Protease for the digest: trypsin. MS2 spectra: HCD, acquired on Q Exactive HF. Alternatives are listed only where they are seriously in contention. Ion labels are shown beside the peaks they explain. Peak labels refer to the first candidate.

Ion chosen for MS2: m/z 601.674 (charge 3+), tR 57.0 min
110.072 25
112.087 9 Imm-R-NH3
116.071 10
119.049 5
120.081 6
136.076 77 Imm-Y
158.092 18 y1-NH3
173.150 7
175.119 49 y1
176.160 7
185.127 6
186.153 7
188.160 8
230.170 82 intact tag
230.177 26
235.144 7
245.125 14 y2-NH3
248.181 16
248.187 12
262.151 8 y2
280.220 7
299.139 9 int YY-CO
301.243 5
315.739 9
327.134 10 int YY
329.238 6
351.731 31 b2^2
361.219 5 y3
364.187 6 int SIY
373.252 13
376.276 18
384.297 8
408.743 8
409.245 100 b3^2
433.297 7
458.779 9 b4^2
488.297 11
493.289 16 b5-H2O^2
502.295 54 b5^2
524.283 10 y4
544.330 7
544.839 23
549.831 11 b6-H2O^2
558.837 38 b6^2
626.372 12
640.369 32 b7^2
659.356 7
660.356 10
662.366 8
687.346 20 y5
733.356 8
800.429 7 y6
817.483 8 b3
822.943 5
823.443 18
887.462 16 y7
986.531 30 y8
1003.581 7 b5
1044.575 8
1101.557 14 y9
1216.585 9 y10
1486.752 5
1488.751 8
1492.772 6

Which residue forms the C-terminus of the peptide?
It is arginine (R).

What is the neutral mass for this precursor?
1802.000 Da, found by subtracting 1.00728 from the m/z and multiplying the difference by 3.

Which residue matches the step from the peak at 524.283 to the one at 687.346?
The interval measures 163.063 and matches tyrosine (Y), residue mass 163.063.

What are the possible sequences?
[TMT6plex]-K[TMT6plex]DDVSIYYVSR - 99%

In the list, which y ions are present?
y1, y2, y3, y4, y5, y6, y7, y8, y9 and y10.

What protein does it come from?
Long-chain fatty acid transport protein 2 (SLC27A2, O14975), residues 174 to 184.

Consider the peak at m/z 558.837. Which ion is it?
m/z 558.837, ion b6^2, the first 6 residues (KDDVSI), charge 2+.